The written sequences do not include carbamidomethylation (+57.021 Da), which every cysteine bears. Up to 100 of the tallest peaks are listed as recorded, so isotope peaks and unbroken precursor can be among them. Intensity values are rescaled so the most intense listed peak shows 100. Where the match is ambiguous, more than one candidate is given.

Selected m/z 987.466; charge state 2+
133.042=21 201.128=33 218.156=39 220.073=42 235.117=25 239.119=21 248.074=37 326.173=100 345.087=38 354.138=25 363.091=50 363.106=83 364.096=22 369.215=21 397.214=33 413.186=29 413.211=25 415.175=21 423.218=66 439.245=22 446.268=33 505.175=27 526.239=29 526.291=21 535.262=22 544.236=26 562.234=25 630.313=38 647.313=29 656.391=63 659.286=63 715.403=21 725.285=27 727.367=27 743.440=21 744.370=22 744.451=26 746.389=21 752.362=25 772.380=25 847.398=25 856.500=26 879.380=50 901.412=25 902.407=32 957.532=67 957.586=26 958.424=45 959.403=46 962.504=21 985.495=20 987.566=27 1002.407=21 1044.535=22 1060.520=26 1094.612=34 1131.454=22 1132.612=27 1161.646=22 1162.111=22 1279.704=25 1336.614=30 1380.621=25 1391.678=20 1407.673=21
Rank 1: TIVIYSSDHGELAM(+15.99)EHR (prob. 90%)
Mods: oxidation on M14; Chemical formula: C84H132N24O29S; Calculated mass: 1972.9313 Da; Matched intensity: 11%; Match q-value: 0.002; From protein: Arylsulfatase K (ARSK, Q6UWY0); Protein's organism: Homo sapiens; Precursor neutral mass: 1972.917 Da; Stretches of unproven order: T1-H9, A13-R17
Ion assignments: 423.218: y3-H2O, 659.286: y5, 772.380: y6, 901.412: y7, 958.424: y8

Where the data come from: Material from Homo sapiens was analysed. Enzyme: trypsin. What were the spectra measured on? TripleTOF 5600.